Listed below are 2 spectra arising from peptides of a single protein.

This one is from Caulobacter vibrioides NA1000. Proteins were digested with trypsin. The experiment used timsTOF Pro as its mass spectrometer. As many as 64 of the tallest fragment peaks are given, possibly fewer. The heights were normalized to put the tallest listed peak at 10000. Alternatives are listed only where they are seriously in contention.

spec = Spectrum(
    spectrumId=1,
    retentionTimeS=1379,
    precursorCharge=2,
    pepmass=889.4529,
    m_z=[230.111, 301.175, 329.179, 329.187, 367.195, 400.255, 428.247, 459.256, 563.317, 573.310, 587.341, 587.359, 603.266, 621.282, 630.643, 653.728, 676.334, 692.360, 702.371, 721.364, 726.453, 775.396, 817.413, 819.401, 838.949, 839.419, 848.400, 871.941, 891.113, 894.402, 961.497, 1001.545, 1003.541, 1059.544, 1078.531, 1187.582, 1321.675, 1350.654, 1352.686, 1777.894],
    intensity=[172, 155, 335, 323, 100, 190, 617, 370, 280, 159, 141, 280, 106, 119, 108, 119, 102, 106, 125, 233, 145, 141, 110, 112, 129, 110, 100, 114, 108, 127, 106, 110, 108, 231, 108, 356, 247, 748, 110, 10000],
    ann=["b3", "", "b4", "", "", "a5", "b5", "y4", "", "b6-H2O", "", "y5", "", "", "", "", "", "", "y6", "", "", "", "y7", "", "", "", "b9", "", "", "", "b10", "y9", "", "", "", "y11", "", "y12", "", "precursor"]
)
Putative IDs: {"TGAVVYEGAIDDKPTNK": "99%"}

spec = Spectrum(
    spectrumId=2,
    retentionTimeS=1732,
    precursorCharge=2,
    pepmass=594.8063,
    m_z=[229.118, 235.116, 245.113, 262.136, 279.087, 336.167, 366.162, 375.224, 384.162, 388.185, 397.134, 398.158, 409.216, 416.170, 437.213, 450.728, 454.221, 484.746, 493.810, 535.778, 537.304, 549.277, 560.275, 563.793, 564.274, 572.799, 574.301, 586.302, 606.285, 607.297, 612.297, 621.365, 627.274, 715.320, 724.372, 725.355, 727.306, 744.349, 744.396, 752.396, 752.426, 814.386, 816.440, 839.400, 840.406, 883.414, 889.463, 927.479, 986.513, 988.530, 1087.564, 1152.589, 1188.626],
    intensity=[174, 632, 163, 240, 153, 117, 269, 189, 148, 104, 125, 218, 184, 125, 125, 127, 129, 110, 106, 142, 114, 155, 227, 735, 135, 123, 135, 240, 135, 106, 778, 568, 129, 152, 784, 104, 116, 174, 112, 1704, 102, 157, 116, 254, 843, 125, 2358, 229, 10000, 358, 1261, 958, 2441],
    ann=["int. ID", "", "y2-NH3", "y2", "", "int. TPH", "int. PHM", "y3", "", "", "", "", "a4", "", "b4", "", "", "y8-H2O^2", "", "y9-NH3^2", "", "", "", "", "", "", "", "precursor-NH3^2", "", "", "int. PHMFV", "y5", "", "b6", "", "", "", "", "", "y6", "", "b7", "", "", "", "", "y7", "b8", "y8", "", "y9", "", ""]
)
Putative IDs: {"TTPHMFVIDK": "99%"}

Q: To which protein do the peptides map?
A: Thiol-disulfide isomerase and thioredoxin (CCNA_00220, A0A0H3C425).

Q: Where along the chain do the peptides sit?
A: TTPHMFVIDK (134-143), TGAVVYEGAIDDKPTNK (144-160).

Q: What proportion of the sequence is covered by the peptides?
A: Covered: 27 of 201 residues = 13%.